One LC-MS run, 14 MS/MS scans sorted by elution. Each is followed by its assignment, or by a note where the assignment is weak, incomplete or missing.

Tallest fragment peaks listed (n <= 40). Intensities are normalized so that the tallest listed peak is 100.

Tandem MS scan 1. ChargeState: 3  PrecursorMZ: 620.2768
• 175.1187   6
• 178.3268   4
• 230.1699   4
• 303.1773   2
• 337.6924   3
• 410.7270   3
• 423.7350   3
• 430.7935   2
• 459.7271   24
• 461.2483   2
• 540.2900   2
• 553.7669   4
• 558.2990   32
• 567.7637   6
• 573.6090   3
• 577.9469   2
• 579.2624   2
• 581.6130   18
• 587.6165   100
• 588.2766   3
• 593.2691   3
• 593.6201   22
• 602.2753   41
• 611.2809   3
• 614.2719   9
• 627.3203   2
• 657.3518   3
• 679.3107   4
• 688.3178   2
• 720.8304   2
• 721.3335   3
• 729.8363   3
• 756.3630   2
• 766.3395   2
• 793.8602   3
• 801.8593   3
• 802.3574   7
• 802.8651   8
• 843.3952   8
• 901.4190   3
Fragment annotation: {"y1 +R": 175.1187, "y2 +Q": 303.1773, "y5 +PGT": 558.2990, "b5^2": 337.6924, "b7^2 +ED": 459.7271, "b9^2 +SE": 567.7637, "y5-H2O": 540.2900, "y6-H3PO4": 627.3203, "y7-H3PO4": 756.3630, "y8-H3PO4": 843.3952, "b5-NH3": 657.3518, "b7-NH3": 901.4190, "b10-H3PO4^2": 602.2753, "b12-H3PO4^2": 679.3107, "b13-H3PO4^2": 729.8363, "b14-H3PO4^2": 793.8602, "parent-H3PO4^3": 587.6165, "parent-H2O^3": 614.2719, "cleaved tag": 230.1699}
ID: [TMT6plex]-SSGGREDSES[Phospho]PGTQR (0.99)
Chemical formula: C66[13C]4H117N23[15N]O33P; Calculated mass: 1857.8057 Da; Explained intensity: 71%; Precursor neutral mass: 1857.809 Da

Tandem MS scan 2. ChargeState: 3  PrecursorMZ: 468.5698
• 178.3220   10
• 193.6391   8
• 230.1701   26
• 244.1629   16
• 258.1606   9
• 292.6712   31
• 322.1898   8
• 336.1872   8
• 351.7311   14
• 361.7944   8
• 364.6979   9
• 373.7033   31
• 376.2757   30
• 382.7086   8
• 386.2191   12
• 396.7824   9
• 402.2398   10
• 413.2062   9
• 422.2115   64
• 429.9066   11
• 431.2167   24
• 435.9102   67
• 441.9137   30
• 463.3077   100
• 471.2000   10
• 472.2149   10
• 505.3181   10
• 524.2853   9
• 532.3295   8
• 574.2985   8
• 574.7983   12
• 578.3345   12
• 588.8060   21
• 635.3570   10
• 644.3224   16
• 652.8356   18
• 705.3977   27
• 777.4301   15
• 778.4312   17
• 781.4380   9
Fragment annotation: {"y1 +K[TMT6plex]": 376.2757, "y2 +S": 463.3077, "y3 +D": 578.3345, "y4 +G": 635.3570, "b1^2 +[TMT6plex]-R": 193.6391, "b2^2 +E": 258.1606, "b6^2": 471.2000, "b3-H3PO4^2": 292.6712, "b4-H3PO4^2": 336.1872, "b5-H3PO4^2": 364.6979, "b6-H3PO4^2": 422.2115, "parent-H3PO4^3": 435.9102, "cleaved tag": 230.1701}
ID: [TMT6plex]-RES[Phospho]SGDSK[TMT6plex] (0.90); or [TMT6plex]-RESS[Phospho]GDSK[TMT6plex] (0.10)
Chemical formula: C48[13C]8H97N14[15N]2O23P; Calculated mass: 1402.6859 Da; Explained intensity: 50%; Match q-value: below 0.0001; Precursor neutral mass: 1402.688 Da

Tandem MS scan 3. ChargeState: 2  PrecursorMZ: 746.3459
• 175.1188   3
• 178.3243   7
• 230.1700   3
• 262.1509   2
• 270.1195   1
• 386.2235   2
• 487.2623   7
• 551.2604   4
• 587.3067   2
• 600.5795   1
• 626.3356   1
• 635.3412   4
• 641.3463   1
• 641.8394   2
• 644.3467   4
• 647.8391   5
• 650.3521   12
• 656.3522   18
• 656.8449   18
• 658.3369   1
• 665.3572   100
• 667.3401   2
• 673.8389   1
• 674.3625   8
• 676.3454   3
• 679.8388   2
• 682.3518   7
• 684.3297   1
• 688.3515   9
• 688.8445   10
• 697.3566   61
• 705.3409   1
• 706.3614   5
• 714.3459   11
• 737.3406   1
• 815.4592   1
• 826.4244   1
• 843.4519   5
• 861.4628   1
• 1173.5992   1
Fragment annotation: {"y1 +R": 175.1188, "y2 +S": 262.1509, "y5 +AAM[Oxidation]": 551.2604, "y5-CH4SO": 487.2623, "b2-H3PO4": 386.2235, "b6-H3PO4": 843.4519, "parent-H3PO4^2": 697.3566, "parent-CH4SO^2": 714.3459, "parent-H2O^2": 737.3406, "cleaved tag": 230.1700}
ID: [TMT6plex]-S[Phospho]SVRSDAAM[Oxidation]SR (0.40); or [TMT6plex]-SS[Phospho]VRSDAAM[Oxidation]SR (0.25); or [TMT6plex]-SSVRS[Phospho]DAAM[Oxidation]SR (0.20)
Precursor neutral mass: 1490.677 Da

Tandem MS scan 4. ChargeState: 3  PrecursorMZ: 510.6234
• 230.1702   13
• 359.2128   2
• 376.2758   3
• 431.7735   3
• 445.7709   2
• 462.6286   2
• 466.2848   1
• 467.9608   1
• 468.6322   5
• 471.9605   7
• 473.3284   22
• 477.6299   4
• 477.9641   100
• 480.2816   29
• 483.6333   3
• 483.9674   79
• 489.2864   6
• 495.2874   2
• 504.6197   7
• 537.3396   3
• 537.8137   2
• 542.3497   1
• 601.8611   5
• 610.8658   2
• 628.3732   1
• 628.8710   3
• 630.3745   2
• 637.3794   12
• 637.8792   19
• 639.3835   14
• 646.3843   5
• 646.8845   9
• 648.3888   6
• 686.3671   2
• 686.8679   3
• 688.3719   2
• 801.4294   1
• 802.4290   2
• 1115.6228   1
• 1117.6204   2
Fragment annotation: {"y1 +K[TMT6plex]": 376.2758, "y2 +P": 473.3284, "b1 +[TMT6plex]-E": 359.2128, "b4^2 +SSK[TMT6plex]": 445.7709, "y3-H3PO4": 542.3497, "y6-H3PO4^2": 537.3396, "b5-H3PO4^2": 480.2816, "parent-H3PO4^3": 477.9641, "parent-H2O^3": 504.6197, "cleaved tag": 230.1702}
ID: [TMT6plex]-ESSK[TMT6plex]S[Phospho]PK[TMT6plex] (0.90)
Chemical formula: C55[13C]12H116N12[15N]3O22P; Calculated mass: 1528.8471 Da; Explained intensity: 47%; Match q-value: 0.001; Precursor neutral mass: 1528.848 Da

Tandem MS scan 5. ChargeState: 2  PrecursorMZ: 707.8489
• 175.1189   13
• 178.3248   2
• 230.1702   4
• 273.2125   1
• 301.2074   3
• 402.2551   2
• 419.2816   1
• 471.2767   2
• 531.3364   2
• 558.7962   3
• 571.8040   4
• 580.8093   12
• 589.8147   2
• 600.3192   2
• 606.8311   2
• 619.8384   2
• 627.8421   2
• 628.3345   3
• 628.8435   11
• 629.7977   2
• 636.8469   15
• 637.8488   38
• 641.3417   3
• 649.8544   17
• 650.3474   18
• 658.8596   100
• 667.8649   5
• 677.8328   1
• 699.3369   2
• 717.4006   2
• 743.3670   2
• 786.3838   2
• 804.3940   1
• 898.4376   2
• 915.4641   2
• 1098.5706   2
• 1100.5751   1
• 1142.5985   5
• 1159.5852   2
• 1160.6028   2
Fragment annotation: {"y1 +R": 175.1189, "y4 +SLR": 531.3364, "y6 +GE": 717.4006, "b1 +[TMT6plex]-A": 301.2074, "b2 +T": 402.2551, "y8-H3PO4": 915.4641, "b3-H3PO4": 471.2767, "b4-H3PO4": 600.3192, "b6-H3PO4": 786.3838, "b9-H3PO4": 1142.5985, "b9-H3PO4^2": 571.8040, "a1": 273.2125, "parent-H3PO4^2": 658.8596, "parent-NH3^2": 699.3369, "cleaved tag": 230.1702}
ID: [TMT6plex]-ATS[Phospho]EGESLRR (0.90); or [TMT6plex]-ATSEGES[Phospho]LRR (0.05)
Chemical formula: C51[13C]4H97N17[15N]O23P; Calculated mass: 1413.6816 Da; Explained intensity: 49%; Precursor neutral mass: 1413.683 Da

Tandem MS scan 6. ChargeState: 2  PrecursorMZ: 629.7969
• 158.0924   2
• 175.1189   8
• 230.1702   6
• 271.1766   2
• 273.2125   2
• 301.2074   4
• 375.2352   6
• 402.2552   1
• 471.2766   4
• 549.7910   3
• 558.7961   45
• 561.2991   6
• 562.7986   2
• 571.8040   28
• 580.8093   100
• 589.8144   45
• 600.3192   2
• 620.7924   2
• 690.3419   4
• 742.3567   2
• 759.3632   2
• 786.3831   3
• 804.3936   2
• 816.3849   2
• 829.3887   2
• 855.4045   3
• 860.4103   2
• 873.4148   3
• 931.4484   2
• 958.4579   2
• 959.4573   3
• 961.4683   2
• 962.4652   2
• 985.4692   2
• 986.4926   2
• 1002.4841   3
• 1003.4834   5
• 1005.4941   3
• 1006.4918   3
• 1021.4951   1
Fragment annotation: {"y1 +R": 175.1189, "y3 +SL": 375.2352, "y5 +GE": 561.2991, "y6 +E": 690.3419, "b1 +[TMT6plex]-A": 301.2074, "b2 +T": 402.2552, "y1-NH3": 158.0924, "y2-NH3": 271.1766, "y7-H3PO4": 759.3632, "y8-H3PO4": 860.4103, "b3-H3PO4": 471.2766, "b4-H3PO4": 600.3192, "b6-H3PO4": 786.3831, "b7-H3PO4": 873.4148, "b8-H3PO4": 986.4926, "a1": 273.2125, "parent-H3PO4^2": 580.8093, "parent-H2O^2": 620.7924, "cleaved tag": 230.1702}
ID: [TMT6plex]-ATS[Phospho]EGESLR (0.99)
Chemical formula: C45[13C]4H85N13[15N]O22P; Calculated mass: 1257.5805 Da; Explained intensity: 50%; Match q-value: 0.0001; Precursor neutral mass: 1257.579 Da

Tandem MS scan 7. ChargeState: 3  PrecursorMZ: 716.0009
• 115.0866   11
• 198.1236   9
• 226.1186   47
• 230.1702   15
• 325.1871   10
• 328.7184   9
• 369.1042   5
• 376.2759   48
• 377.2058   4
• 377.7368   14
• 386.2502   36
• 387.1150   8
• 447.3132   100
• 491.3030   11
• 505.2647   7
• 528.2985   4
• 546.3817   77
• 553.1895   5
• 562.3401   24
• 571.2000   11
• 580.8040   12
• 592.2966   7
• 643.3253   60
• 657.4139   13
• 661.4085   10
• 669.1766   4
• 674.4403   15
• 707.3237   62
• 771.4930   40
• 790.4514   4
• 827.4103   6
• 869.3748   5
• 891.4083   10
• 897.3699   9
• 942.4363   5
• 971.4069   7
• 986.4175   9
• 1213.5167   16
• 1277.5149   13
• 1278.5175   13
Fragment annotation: {"y1 +K[TMT6plex]": 376.2759, "y2 +A": 447.3132, "y3 +V": 546.3817, "y4 +Q": 674.4403, "y5 +P": 771.4930, "y5^2": 386.2502, "b1 +[TMT6plex]-M[Oxidation]": 377.2058, "b3 +GA": 505.2647, "b4 +S": 592.2966, "b5 +D": 707.3237, "b7 +PS": 891.4083, "y4-NH3": 657.4139, "y5-NH3^2": 377.7368, "b4-CH4SO": 528.2985, "b5-CH4SO": 643.3253, "b7-CH4SO": 827.4103, "b8-CH4SO": 942.4363, "b11-H3PO4": 1277.5149, "internal PQ-CO": 198.1236, "internal PQ": 226.1186, "internal PQV": 325.1871, "internal PSDS[Phospho]SD": 669.1766, "cleaved tag": 230.1702, "b11-H3PO4 M+1": 1278.5175}
ID: [TMT6plex]-M[Oxidation]GASDPSDS[Phospho]SDPQVAK[TMT6plex] (0.60); or [TMT6plex]-M[Oxidation]GASDPSDSS[Phospho]DPQVAK[TMT6plex] (0.30); or [TMT6plex]-M[Oxidation]GASDPS[Phospho]DSSDPQVAK[TMT6plex] (0.05)
Precursor neutral mass: 2144.981 Da

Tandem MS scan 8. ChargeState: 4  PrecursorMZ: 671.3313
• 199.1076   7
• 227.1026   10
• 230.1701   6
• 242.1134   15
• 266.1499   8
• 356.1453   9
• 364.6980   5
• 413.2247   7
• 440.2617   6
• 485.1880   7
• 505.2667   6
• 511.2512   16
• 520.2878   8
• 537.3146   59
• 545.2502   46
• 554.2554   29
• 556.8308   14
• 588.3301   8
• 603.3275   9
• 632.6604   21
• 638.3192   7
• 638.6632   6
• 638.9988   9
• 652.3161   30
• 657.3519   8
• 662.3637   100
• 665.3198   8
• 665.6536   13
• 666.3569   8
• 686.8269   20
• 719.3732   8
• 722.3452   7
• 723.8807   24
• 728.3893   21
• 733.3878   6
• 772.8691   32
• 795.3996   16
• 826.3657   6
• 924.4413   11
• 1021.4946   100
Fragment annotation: {"y4": 440.2617, "y5 +P": 537.3146, "y6 +E": 666.3569, "y7 +E": 795.3996, "y8 +E": 924.4413, "y9 +P": 1021.4946, "y9^2": 511.2512, "b3 +[TMT6plex]-RSD": 588.3301, "b5 +S[Phospho]A": 826.3657, "b8^2 +PPS": 554.2554, "b10^2 +PV": 652.3161, "y5-NH3": 520.2878, "y12-NH3^2": 638.3192, "b4-H3PO4": 657.3519, "b5-H3PO4": 728.3893, "b5-H3PO4^2": 364.6980, "b6-H3PO4^2": 413.2247, "b8-H3PO4^2": 505.2667, "b8-H2O^2": 545.2502, "b10-H3PO4^2": 603.3275, "b11-H2O^2": 686.8269, "b12-H2O^2": 722.3452, "b13-H2O^2": 772.8691, "internal PE-CO": 199.1076, "internal PE": 227.1026, "internal APP": 266.1499, "internal PEE": 356.1453, "internal PEEE": 485.1880, "cleaved tag": 230.1701}
ID: [TMT6plex]-RSDS[Phospho]APPSPVSATVPEEEPPAPR (0.90); or [TMT6plex]-RS[Phospho]DSAPPSPVSATVPEEEPPAPR (0.05)
Chemical formula: C109[13C]4H182N30[15N]O42P; Calculated mass: 2681.2901 Da; Explained intensity: 70%; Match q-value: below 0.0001; Precursor neutral mass: 2681.296 Da

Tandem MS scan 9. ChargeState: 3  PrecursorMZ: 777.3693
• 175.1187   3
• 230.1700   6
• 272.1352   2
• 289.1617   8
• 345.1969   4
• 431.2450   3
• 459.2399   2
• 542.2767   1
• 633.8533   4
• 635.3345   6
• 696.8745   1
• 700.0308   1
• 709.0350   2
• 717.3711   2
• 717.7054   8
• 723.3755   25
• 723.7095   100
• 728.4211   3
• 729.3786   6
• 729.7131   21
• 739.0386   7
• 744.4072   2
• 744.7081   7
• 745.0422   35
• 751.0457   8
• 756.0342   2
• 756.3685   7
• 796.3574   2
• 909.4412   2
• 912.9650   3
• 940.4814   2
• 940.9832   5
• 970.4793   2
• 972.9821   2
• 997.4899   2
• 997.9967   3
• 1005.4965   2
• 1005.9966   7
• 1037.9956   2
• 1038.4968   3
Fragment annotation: {"y1 +R": 175.1187, "y2 +N": 289.1617, "y6": 796.3574, "y7 +I": 909.4412, "y8^2 +K[TMT6plex]": 633.8533, "b1 +[TMT6plex]-D": 345.1969, "b2 +N": 459.2399, "y2-NH3": 272.1352, "y10-H3PO4^2": 696.8745, "b3-CH4SO": 542.2767, "a2": 431.2450, "parent-H3PO4^3": 744.7081, "parent-CH4SO^3": 756.0342, "cleaved tag": 230.1700}
ID: [TMT6plex]-DNM[Oxidation]FSGS[Phospho]K[TMT6plex]INYTENR (0.80); or [TMT6plex]-DNM[Oxidation]FS[Phospho]GSK[TMT6plex]INYTENR (0.10)
Precursor neutral mass: 2329.086 Da

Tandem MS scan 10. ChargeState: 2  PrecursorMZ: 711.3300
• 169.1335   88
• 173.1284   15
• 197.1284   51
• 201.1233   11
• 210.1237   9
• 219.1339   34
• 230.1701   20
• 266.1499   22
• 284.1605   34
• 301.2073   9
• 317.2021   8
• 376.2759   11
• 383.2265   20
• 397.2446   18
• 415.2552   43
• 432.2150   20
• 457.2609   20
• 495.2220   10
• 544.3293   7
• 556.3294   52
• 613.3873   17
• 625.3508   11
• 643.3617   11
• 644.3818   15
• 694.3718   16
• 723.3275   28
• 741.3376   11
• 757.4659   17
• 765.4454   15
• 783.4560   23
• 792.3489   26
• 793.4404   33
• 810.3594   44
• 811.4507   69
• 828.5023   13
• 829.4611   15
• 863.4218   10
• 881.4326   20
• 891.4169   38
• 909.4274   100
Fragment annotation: {"y2 +SI": 219.1339, "y4 +PV": 415.2552, "b1 +[TMT6plex]-A": 301.2073, "b5": 741.3376, "y2-H2O": 201.1233, "y4-H2O": 397.2446, "b3-H3PO4": 457.2609, "b4-H3PO4": 556.3294, "b5-H3PO4": 643.3617, "b5-H2O": 723.3275, "b6-H3PO4": 810.3594, "b7-H3PO4": 909.4274, "internal PVS-H2O": 266.1499, "internal PVS": 284.1605, "internal VPVS": 383.2265, "cleaved tag": 230.1701}
ID: [TMT6plex]-ASS[Phospho]VSS[Phospho]VPVSI (0.55); or [TMT6plex]-AS[Phospho]SVSS[Phospho]VPVSI (0.40)
Precursor neutral mass: 1420.645 Da

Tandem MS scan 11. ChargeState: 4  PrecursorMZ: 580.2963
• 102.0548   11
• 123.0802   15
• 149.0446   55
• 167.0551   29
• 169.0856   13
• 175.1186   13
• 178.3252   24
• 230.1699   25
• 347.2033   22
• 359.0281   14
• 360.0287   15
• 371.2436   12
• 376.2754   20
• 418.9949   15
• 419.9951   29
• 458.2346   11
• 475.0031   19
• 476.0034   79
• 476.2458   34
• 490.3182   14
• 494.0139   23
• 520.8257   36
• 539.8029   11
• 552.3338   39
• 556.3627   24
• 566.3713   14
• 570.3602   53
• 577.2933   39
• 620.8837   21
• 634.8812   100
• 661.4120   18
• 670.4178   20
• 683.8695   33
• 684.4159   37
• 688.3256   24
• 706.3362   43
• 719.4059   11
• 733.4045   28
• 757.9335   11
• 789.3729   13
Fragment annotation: {"y1 +R": 175.1186, "y3 +TA": 347.2033, "y4 +E": 476.2458, "y5 +T": 577.2933, "y6 +E": 706.3362, "b9^2": 683.8695, "b10^2 +V": 733.4045, "y4-H2O": 458.2346, "y6-H2O": 688.3256, "y7-CH4SO": 789.3729, "b7-H3PO4^2": 520.8257, "b8-H3PO4^2": 570.3602, "b9-H3PO4^2": 634.8812, "b10-H3PO4^2": 684.4159, "b11-H3PO4^2": 757.9335, "immonium E": 102.0548, "cleaved tag": 230.1699}
ID: [TMT6plex]-LVRPLYS[Phospho]VEVM[Oxidation]ETETAR (0.99)
Chemical formula: C95[13C]4H166N24[15N]O34PS; Calculated mass: 2317.1592 Da; Explained intensity: 50%; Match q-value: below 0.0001; Precursor neutral mass: 2317.156 Da

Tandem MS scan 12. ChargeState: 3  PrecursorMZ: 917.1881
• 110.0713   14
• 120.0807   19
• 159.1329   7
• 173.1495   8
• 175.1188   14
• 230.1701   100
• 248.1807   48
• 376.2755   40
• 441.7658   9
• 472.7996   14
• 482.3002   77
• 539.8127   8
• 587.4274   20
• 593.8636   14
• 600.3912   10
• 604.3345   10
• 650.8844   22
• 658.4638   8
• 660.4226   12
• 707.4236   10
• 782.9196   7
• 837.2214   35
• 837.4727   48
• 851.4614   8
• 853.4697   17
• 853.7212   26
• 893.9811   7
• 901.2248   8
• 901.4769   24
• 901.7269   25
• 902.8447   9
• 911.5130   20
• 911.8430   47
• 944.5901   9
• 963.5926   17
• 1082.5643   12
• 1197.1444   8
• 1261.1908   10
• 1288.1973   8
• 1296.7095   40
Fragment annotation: {"y1 +K[TMT6plex]": 376.2755, "y4 +NGL": 660.4226, "y6 +FR": 963.5926, "y6^2": 482.3002, "y7^2 +D": 539.8127, "y8^2 +E": 604.3345, "b1 +[TMT6plex]-K[TMT6plex]": 587.4274, "b2 +A": 658.4638, "b5 +GTQ": 944.5901, "b5^2": 472.7996, "b7^2 +IE": 593.8636, "b8^2 +N": 650.8844, "b9^2 +I": 707.4236, "b12^2 +EED": 893.9811, "parent-NH3^3": 911.5130, "immonium F": 120.0807, "cleaved tag": 230.1701, "parent-NH3^3 M+1": 911.8430}
ID: [TMT6plex]-K[TMT6plex]AGTQIENIEEDFRNGLK[TMT6plex] (0.99)
Chemical formula: C112[13C]12H204N29[15N]3O37; Calculated mass: 2748.5379 Da; Explained intensity: 53%; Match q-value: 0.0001; Precursor neutral mass: 2748.542 Da

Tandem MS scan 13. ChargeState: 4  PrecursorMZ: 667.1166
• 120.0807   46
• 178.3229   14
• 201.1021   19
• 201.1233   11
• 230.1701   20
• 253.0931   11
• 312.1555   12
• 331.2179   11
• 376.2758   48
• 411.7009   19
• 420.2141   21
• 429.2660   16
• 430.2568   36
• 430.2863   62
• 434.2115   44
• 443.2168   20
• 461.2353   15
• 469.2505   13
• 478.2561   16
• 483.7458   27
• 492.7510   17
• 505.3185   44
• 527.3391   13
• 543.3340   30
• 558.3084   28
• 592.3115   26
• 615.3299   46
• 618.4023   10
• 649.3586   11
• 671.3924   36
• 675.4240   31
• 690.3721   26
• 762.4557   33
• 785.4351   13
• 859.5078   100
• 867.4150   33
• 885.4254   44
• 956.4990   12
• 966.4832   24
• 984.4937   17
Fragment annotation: {"y1 +K[TMT6plex]": 376.2758, "y2 +E": 505.3185, "y3 +L": 618.4023, "y4 +G": 675.4240, "y5 +S": 762.4557, "y6 +P": 859.5078, "b3 +[TMT6plex]-EAL": 543.3340, "b4 +Q": 671.3924, "b5 +N": 785.4351, "a1": 331.2179, "cleaved tag": 230.1701}
ID: [TMT6plex]-EALQNS[Phospho]TLDITVVLPSGLEK[TMT6plex] (0.75); or [TMT6plex]-EALQNST[Phospho]LDITVVLPSGLEK[TMT6plex] (0.25)
Precursor neutral mass: 2664.437 Da

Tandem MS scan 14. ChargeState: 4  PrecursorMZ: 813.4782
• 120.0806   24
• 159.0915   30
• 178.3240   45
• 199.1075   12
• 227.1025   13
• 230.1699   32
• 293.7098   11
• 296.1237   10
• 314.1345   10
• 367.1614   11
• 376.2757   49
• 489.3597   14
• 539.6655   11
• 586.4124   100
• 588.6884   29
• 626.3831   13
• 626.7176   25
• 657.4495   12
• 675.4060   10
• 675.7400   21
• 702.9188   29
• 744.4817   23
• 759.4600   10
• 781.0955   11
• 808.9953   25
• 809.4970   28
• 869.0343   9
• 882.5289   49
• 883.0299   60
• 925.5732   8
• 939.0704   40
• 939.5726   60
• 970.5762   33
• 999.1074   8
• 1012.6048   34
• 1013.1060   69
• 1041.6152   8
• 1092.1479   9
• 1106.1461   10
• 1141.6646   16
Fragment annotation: {"y1 +K[TMT6plex]": 376.2757, "y2 +L": 489.3597, "y3 +P": 586.4124, "y3^2": 293.7098, "y4 +A": 657.4495, "y5 +S": 744.4817, "y7 +PE": 970.5762, "y8 +A": 1041.6152, "b6^2": 702.9188, "b7^2 +L": 759.4600, "b8^2 +V": 808.9953, "b8^3": 539.6655, "b9^2 +F": 882.5289, "b9^3": 588.6884, "b10^2 +I": 939.0704, "b10^3": 626.3831, "b11^2 +F": 1012.6048, "b11^3": 675.4060, "internal PE-CO": 199.1075, "internal PE": 227.1025, "internal PES-H2O": 296.1237, "internal PES": 314.1345, "immonium F": 120.0806, "immonium W": 159.0915, "cleaved tag": 230.1699, "b10^3 M+1": 626.7176, "b11^3 M+1": 675.7400, "b8^2 M+1": 809.4970, "b9^2 M+1": 883.0299, "b10^2 M+1": 939.5726, "b11^2 M+1": 1013.1060}
ID: [TMT6plex]-ESK[TMT6plex]K[TMT6plex]EDLVFIFWAPESAPLK[TMT6plex] (0.99)
Chemical formula: C143[13C]16H248N28[15N]4O39; Calculated mass: 3249.8825 Da; Explained intensity: 88%; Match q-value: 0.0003; Precursor neutral mass: 3249.884 Da

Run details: Sample organism: Mus musculus. The sample was digested using trypsin. Measurements were performed with Orbitrap Fusion Lumos as the instrument.